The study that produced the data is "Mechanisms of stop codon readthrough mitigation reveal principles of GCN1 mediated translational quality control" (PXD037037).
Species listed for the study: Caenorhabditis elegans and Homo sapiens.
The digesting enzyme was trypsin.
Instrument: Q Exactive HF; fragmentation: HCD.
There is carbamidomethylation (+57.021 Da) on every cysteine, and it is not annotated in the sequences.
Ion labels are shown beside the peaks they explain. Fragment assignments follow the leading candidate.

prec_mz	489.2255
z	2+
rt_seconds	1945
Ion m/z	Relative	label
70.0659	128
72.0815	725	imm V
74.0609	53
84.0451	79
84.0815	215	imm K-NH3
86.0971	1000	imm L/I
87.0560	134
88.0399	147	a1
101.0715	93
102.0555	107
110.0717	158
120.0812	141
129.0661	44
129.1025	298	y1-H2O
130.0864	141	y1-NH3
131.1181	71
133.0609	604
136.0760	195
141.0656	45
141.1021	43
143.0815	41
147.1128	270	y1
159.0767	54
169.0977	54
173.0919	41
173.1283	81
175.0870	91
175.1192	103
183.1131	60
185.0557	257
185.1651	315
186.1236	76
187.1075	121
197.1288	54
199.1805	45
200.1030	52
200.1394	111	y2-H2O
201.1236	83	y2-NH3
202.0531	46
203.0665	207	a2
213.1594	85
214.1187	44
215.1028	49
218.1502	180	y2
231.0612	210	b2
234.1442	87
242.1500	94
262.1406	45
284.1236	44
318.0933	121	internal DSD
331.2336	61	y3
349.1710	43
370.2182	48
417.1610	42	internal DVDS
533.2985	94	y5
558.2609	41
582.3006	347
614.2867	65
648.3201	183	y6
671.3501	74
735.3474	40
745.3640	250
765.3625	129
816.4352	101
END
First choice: DDVDSDIAK (confidence 99%)
Modified residues: none
Explained intensity: 45%
Bonds covered: 6 of 8
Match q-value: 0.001
Protein match: Calnexin (cnx-1, P34652)
Location: 83-91
Measured neutral mass: 976.436 Da